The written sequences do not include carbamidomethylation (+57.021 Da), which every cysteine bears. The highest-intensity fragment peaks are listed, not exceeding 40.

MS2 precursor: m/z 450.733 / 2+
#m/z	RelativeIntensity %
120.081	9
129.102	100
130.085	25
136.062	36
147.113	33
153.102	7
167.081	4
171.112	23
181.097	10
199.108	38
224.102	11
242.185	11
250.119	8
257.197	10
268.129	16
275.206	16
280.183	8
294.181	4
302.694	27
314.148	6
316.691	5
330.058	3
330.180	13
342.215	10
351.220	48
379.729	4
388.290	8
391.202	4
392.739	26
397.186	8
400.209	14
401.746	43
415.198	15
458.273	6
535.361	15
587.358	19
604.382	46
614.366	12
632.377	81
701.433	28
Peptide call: TPS(ph)FLKK
Assignment confidence: almost certain, 98%
Mods: phosphorylation on S3 | Molecular formula: C39H66N9O13P | Monoisotopic mass: 899.4518 Da | Bond coverage: 6 of 6 | Precursor neutral mass: 899.451 Da
Peak identities:
120.081  Imm-F
129.102  y1-H2O+
130.085  y1-NH3+
147.113  y1+
171.112  a2+
181.097  b2-H2O+
199.108  b2+
242.185  LK internal
257.197  y2-H2O+
268.129  b3-H3PO4+
275.206  y2+
302.694  y5-H3PO4++
351.220  y6-H3PO4++
388.290  y3+
391.202  y6-H2O++
400.209  y6++
401.746  precursor-H3PO4++
415.198  b4-H3PO4+
535.361  y4+
604.382  y5-H3PO4+
701.433  y6-H3PO4+

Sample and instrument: In terms of species, the sample is from Homo sapiens. Conditions of this sample: material: cancer cell line. The digestion used trypsin. Instrument of acquisition: Q Exactive Plus.